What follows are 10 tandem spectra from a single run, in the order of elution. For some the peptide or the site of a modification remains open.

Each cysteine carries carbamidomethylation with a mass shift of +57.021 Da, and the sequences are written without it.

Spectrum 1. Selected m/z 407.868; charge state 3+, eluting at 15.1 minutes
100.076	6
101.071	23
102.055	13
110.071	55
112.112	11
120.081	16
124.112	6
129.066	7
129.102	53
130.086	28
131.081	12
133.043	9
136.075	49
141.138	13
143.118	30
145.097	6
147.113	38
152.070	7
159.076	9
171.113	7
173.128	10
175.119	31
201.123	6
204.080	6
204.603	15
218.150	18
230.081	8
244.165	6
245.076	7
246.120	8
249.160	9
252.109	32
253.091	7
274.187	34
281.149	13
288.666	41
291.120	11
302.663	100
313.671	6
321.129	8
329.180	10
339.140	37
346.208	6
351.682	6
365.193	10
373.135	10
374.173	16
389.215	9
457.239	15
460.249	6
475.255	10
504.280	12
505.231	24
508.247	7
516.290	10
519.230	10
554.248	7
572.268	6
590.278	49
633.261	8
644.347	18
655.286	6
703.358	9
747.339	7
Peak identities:
  101.071 immonium Q
  102.055 immonium E
  110.071 immonium H
  129.102 y1-H2O+
  130.086 y1-NH3+
  147.113 y1+
  201.123 y2-NH3+
  218.150 y2+
  252.109 b2+
  321.129 b3-H2O+
  329.180 y3-NH3+
  339.140 b3+
  346.208 y3+
  373.135 internal-DEQ
  374.173 b7++
  457.239 y4-H2O+
  475.255 y4+
  519.230 b5+
  572.268 y5-H2O+
  590.278 y5+
  703.358 y6+
  747.339 b7+
Proposed peptides:
1) HNSPT[Dehydrated]LDEQAK, probability 85%

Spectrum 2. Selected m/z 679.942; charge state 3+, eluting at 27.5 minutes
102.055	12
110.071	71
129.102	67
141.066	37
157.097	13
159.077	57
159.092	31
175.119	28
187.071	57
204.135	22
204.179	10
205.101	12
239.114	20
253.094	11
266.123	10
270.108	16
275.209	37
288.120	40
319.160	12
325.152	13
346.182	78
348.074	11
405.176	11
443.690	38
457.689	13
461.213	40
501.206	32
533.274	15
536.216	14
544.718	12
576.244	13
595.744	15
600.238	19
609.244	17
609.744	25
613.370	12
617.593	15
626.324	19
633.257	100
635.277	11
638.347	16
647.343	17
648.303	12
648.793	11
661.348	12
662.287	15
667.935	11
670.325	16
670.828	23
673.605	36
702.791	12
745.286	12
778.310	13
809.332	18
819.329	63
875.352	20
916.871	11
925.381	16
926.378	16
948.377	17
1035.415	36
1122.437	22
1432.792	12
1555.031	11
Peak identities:
  102.055 immonium E
  110.071 immonium H
  159.077 a2+
  159.092 immonium W
  175.119 y1+
  187.071 b2+
  253.094 internal-DH
  270.108 b3-H2O+
  288.120 b3+
  346.182 y3+
  457.689 b8++
  461.213 y4+
  501.206 b9++
  536.216 b10-NH3++
  544.718 b10++
  576.244 y5+
  600.238 b11-H2O++
  609.244 b11++
  609.744 b11++ iso1
  633.257 y6+
  662.287 b6+
  673.605 parent-NH3+++
  745.286 y13++
  809.332 y14++
  819.329 y7+
  916.871 y16-NH3++
  925.381 y16++
  948.377 y8+
  1035.415 y9+
  1122.437 y10+
Proposed peptides:
1) GETMKDDHSSEWGDDGNR selected as M+2, probability 99%

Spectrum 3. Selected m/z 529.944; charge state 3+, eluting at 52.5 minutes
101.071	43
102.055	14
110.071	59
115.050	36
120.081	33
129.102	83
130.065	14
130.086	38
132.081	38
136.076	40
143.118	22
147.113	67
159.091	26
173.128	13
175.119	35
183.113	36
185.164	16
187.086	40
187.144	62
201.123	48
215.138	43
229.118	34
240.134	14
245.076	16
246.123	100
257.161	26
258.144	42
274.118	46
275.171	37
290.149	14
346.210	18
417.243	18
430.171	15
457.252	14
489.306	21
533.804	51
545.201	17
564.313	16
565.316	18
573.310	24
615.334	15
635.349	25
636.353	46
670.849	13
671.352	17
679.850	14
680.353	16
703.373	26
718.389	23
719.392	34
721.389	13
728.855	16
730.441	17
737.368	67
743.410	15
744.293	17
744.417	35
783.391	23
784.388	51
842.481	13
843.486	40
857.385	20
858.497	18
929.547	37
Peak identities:
  101.071 immonium Q
  102.055 immonium E
  110.071 immonium H
  129.102 y1-H2O+
  130.086 y1-NH3+
  136.076 immonium Y
  147.113 y1+
  201.123 a2+
  229.118 b2+
  257.161 y2-H2O+
  258.144 y2-NH3+
  275.171 y2+
  430.171 internal-EYH
  489.306 y4+
  533.804 y9++
  545.201 internal-DEYH
  615.334 y10++
  670.849 y11-H2O++
  671.352 y11-NH3++
  679.850 y11++
  680.353 y11++ iso1
  728.855 y12-NH3++
  730.441 y6+
  737.368 y12++
  857.385 b7+
  858.497 y7+
  929.547 y8+
Proposed peptides:
1) LDEYHAQLQTLQK selected as M+1, probability 99%

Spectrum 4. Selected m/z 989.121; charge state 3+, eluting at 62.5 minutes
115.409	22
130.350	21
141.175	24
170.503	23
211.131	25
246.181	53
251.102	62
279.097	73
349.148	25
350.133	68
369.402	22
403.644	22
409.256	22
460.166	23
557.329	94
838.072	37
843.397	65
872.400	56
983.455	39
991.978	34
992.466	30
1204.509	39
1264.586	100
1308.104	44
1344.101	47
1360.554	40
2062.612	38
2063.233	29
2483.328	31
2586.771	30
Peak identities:
  246.181 y2+
  251.102 a2+
  279.097 b2+
  350.133 b3+
  557.329 y5+
  983.455 y21-NH3++
  991.978 y21++
  1204.509 b25++
  1264.586 y26++
  1308.104 y27++
Proposed peptides:
1) DYASPFDADGHGSHTAATAAGNHGVPVDVK selected as M+1, probability 60%

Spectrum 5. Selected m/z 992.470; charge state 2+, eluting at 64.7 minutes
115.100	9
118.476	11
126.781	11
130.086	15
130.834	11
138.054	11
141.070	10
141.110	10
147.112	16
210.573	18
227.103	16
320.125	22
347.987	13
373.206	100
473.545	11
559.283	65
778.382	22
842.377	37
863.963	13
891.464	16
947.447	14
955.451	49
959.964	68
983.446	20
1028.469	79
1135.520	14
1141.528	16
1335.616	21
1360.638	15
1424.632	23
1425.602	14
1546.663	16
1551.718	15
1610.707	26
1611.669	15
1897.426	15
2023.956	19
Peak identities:
  130.086 y1-NH3+
  147.112 y1+
  227.103 internal-PE
  320.125 b3+
  373.206 y3+
  559.283 y4+
  778.382 b9-CH4SO+
  842.377 b9+
  891.464 b10-CH4SO+
  955.451 b10+
  959.964 parent-CH4SO++
  983.446 parent-NH3++
  1028.469 y8+
  1141.528 y9+
  1335.616 y11+
  1360.638 b14-CH4SO+
  1424.632 b14+
  1610.707 b15+
Proposed peptides:
1) TAM[Oxidation]LSGAGHLPQEDWPEK selected as M+1, probability 90%

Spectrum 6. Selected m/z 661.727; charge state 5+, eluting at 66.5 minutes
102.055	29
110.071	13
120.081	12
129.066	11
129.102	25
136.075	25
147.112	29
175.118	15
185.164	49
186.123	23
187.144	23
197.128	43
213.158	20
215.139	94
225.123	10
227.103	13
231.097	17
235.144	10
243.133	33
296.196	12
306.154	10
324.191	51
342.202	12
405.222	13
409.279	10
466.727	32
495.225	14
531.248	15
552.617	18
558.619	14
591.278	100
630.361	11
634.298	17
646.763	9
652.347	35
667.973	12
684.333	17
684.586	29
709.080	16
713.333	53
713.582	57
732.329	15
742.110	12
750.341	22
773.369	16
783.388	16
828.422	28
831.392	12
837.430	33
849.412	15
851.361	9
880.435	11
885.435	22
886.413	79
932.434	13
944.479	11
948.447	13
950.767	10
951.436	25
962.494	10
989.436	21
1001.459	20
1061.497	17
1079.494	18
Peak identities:
  102.055 a1+
  110.071 immonium H
  129.102 y1-H2O+
  147.112 y1+
  185.164 internal-IV-CO
  197.128 internal-VP
  213.158 internal-IV
  215.139 a2+
  225.123 b2-H2O+
  227.103 internal-EP
  231.097 internal-TE
  243.133 b2+
  306.154 internal-PAH
  324.191 b3-H2O+
  342.202 b3+
  405.222 internal-PAHV
  495.225 y8++
  591.278 y15+++
  634.298 y16+++
  652.347 b12++
  667.973 y17+++
  773.369 y13++
  837.430 y15-H3PO4++
  880.435 b16++
  886.413 y15++
  950.767 y25+++
  989.436 y8+
  1001.459 y17++
Proposed peptides:
1) EIVLPAHVEESVTEPEAEKEVPSS[Phospho]PKHEK, probability 75%
2) EIVLPAHVEESVTEPEAEKEVPS[Phospho]SPKHEK, probability 10%
The fragments leave the site open.

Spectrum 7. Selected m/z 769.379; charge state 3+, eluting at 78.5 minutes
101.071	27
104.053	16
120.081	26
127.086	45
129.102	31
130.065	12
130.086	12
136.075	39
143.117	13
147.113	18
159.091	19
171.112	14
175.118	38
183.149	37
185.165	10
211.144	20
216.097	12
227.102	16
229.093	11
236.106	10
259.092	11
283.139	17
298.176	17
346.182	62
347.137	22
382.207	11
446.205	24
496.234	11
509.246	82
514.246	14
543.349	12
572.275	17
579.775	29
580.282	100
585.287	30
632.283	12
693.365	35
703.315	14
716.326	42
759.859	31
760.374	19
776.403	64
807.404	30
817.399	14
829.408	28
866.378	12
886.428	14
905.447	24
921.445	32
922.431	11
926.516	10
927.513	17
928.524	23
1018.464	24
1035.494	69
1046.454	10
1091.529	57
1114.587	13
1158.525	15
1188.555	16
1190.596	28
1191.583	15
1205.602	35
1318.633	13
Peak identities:
  101.071 immonium Q
  104.053 immonium M
  136.075 immonium Y
  143.117 internal-LG-CO
  171.112 internal-LG
  175.118 y1+
  183.149 a2+
  211.144 b2+
  216.097 internal-SQ
  229.093 internal-NN
  298.176 b3+
  346.182 y3+
  496.234 b5-H2O+
  509.246 y4+
  514.246 b5+
  580.282 y5+
  585.287 b6+
  693.365 y6+
  716.326 b7+
  807.404 y7+
  829.408 b8+
  886.428 b9+
  921.445 y8+
  1018.464 y9-NH3+
  1035.494 y9+
  1188.555 y11-NH3+
  1205.602 y11+
Proposed peptides:
1) PLSSEAMLGSQGLNNNLAYGNR, probability 99%

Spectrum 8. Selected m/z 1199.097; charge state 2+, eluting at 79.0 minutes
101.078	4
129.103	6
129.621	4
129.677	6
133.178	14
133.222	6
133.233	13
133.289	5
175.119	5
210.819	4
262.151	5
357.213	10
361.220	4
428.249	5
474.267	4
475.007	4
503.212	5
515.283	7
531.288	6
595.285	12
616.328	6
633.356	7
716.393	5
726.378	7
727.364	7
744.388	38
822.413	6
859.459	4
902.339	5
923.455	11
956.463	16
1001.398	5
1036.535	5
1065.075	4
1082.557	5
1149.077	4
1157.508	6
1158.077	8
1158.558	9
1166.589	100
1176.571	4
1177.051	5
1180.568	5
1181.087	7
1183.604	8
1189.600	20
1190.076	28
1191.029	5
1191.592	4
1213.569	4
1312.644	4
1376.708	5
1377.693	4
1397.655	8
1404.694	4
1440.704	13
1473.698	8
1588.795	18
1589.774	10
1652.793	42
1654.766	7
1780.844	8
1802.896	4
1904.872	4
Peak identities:
  175.119 y1+
  262.151 y2+
  357.213 b3+
  361.220 y3+
  428.249 b4+
  515.283 b5+
  531.288 y5-CH4SO+
  595.285 y5+
  616.328 b6+
  716.393 a7+
  726.378 b7-H2O+
  727.364 b7-NH3+
  744.388 b7+
  822.413 y7+
  859.459 y8-CH4SO+
  923.455 y8+
  956.463 b9+
  1036.535 y9+
  1166.589 y10-NH3+
  1183.604 y10+
  1189.600 parent-H2O++
  1190.076 parent-NH3++
  1213.569 b11+
  1312.644 y11+
  1376.708 y12-CH4SO+
  1440.704 y12+
  1473.698 b13+
  1588.795 y14-CH4SO+
  1652.793 y14+
  1780.844 y15+
Proposed peptides:
1) KLDASTQPDQEFLTQVSM[Oxidation]VSR selected as M+1, probability 99%

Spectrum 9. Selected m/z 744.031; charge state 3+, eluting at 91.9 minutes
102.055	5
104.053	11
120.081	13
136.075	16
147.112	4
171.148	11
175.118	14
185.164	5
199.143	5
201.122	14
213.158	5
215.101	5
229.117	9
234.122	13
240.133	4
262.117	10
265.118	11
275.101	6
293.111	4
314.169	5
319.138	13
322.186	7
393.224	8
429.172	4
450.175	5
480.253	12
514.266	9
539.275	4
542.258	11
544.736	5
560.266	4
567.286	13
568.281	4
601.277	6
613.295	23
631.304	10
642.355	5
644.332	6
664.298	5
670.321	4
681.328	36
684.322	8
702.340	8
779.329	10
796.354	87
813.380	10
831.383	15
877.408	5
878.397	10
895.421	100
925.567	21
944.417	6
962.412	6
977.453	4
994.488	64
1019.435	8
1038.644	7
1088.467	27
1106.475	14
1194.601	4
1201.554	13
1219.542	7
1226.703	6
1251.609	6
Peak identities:
  102.055 a1+
  104.053 immonium M
  120.081 immonium F
  136.075 immonium Y
  171.148 internal-VV-CO
  175.118 y1+
  185.164 internal-IV-CO
  199.143 internal-VV
  201.122 internal-SI
  213.158 internal-IV
  215.101 internal-VD
  265.118 a2+
  275.101 b2-H2O+
  293.111 b2+
  314.169 internal-VVD
  322.186 y2+
  393.224 y3+
  429.172 b4-H2O+
  480.253 y4+
  542.258 b5-H2O+
  560.266 b5+
  567.286 y5+
  613.295 b6-H2O+
  631.304 b6+
  664.298 y6-NH3+
  681.328 y6+
  684.322 b7-H2O+
  702.340 b7+
  779.329 y7-NH3+
  796.354 y7+
  813.380 b8-H2O+
  831.383 b8+
  877.408 y8-H2O+
  878.397 y8-NH3+
  895.421 y8+
  977.453 y9-NH3+
  994.488 y9+
  1194.601 y11+
Proposed peptides:
1) EYGPLAAEM[Oxidation]GSIVVDNSSAFR selected as M+1, probability 90%

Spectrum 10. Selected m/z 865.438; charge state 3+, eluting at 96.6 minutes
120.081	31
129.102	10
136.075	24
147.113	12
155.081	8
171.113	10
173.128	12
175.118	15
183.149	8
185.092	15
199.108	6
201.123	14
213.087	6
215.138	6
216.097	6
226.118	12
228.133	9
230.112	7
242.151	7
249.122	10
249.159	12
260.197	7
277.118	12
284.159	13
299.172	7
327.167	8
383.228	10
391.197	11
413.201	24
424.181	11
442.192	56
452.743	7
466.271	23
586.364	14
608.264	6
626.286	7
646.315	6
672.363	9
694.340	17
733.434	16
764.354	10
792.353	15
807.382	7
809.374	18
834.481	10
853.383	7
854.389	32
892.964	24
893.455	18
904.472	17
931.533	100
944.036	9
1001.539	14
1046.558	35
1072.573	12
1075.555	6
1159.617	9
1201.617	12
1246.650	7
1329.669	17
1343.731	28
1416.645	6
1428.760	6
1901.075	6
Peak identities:
  120.081 immonium F
  136.075 immonium Y
  155.081 internal-PG
  171.113 internal-PT-CO
  173.128 internal-SL-CO
  175.118 y1+
  185.092 internal-PS
  199.108 internal-PT
  201.123 internal-SL
  213.087 internal-DP
  226.118 internal-PGA
  228.133 internal-NL
  230.112 internal-GAT
  249.122 internal-TF
  249.159 a2+
  299.172 internal-ANL
  327.167 internal-PGAT
  391.197 b3+
  413.201 internal-DPSL
  442.192 internal-PGATD
  466.271 y8++
  586.364 y5+
  672.363 y12++
  733.434 y6+
  792.353 b7-NH3+
  809.374 b7+
  834.481 y7+
  892.964 y17++
  931.533 y8+
  1046.558 y9+
  1343.731 y12+
  1416.645 b14-H2O+
Proposed peptides:
1) LYNFN[Deamidated]GVPGATDPSLDPTFANLLR selected as M+1, probability 90%

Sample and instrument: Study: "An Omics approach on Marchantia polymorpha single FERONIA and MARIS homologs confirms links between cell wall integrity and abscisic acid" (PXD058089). Sample origin: Marchantia polymorpha. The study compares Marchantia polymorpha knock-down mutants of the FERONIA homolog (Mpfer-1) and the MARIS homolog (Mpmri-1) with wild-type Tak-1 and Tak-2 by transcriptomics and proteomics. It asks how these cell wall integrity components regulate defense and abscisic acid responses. Conditions of this sample: run type: fraction series; material: thallus with rhizoids; pooled conditions: Tak-1, Tak-2, Mpfer-1, Mpmri-1; extract: strong cation exchange fractionation; fraction: SCX fraction 7. enzyme=trypsin. Instrument and fragmentation method: Q Exactive Plus, HCD.